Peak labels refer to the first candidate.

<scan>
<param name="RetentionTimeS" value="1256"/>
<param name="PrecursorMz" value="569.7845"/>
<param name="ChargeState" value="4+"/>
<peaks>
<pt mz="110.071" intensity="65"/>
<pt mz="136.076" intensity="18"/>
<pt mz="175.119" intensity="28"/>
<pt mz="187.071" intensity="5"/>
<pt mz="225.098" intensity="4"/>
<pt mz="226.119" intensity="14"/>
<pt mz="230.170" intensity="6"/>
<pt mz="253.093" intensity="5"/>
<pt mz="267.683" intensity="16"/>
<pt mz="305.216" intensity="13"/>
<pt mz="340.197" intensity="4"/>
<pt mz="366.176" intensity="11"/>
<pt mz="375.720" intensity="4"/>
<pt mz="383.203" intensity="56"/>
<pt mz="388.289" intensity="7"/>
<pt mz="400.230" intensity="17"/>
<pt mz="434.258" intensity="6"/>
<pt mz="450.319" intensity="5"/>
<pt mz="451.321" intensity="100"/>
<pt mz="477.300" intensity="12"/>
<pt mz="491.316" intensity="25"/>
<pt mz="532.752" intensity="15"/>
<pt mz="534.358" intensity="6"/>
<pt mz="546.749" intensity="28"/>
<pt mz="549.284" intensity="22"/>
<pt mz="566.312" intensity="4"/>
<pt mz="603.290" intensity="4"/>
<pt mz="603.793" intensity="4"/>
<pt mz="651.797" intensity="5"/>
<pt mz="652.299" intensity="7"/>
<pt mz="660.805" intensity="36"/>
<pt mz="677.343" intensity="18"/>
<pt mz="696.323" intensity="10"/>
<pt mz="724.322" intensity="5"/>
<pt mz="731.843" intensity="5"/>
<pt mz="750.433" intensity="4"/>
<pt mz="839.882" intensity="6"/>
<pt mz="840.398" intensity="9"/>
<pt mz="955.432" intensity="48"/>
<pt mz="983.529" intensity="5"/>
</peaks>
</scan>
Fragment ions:
m/z 110.071: immonium H
m/z 136.076: immonium Y
m/z 187.071: internal DA
m/z 225.098: internal DH-CO
m/z 253.093: internal DH
m/z 267.683: y2-H2O++
m/z 305.216: tag ion
m/z 366.176: internal DHL
m/z 434.258: b1+
m/z 451.321: y1+
m/z 534.358: y2-H2O+
m/z 546.749: b6++
m/z 549.284: b2+
m/z 603.290: b7++
m/z 603.793: b7++ iso1
m/z 651.797: b8-H2O++
m/z 652.299: b8-H2O++ iso1
m/z 660.805: b8++
m/z 677.343: b3+
m/z 696.323: b9++
m/z 731.843: b10++
m/z 750.433: y4-CH4SO+
m/z 840.398: b4+
m/z 955.432: b5+
Possible identities: {"(tmtpro)-EDQYDHLDAADM(ox)TK(tmtpro)": "90%"}
PTMs: a TMTpro tag on the N-terminus, oxidation on M12 and a TMTpro tag on K14
Chemical formula: C84[13C]14H152N20[15N]4O35S
Monoisotopic mass: 2275.0924 Da
Cleavages seen: 11 of 13
Protein's organism: Homo sapiens
Measured neutral mass: 2275.109 Da
Order not fixed by the main ion series: D11-T13

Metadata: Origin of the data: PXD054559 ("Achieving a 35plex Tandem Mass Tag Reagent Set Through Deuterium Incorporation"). Sample source (organism): Homo sapiens. Sample details: material: cells. The peptides come from proteins digested with trypsin. Fragmentation type: HCD.